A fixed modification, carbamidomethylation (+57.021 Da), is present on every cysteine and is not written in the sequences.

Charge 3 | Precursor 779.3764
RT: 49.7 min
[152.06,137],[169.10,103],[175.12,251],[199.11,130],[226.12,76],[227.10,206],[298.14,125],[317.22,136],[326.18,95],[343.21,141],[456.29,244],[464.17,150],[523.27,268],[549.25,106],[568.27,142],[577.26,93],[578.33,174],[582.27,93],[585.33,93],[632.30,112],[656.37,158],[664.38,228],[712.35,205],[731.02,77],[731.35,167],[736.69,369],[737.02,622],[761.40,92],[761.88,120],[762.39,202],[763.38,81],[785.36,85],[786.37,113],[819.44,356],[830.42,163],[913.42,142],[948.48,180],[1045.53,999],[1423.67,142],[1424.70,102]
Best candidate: GAPAENHHVGPSHPEYAELPAR
Probability correct: 0.99
Also possible: none in contention
PTMs: none; Calculated monoisotopic mass: 2335.1094 Da; Error: -0.9 ppm; Intensity explained: 70%; Bonds covered: 13 of 21; Species: Ruegeria pomeroyi; Neutral mass: 2335.107 Da; Order not fixed by the main ion series: G1-A2, A4-H7, G10-H13, P20-A21
Peaks accounted for: 169.10 [internal AP], 175.12 [y1], 199.11 [internal PE-CO], 226.12 [b3], 227.10 [internal PE], 298.14 [internal PAE], 326.18 [y3-NH3], 343.21 [y3], 456.29 [y4], 523.27 [y9^2+], 585.33 [y5], 656.37 [y6], 712.35 [y13^2+], 736.69 [y20^3+], 737.02 [y20^3+ iso1], 761.88 [y14^2+], 762.39 [y14^2+ iso1], 819.44 [y7], 830.42 [y15^2+], 913.42 [b9], 948.48 [y8], 1045.53 [y9]

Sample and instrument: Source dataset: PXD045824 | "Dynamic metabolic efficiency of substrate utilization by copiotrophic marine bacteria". Species listed for the study: Alteromonas macleodii and Ruegeria pomeroyi DSS-3. Sample conditions: strain: DSS-3; material: cells; medium: glucose + acetate. enzyme=trypsin. Source instrument: Orbitrap Fusion.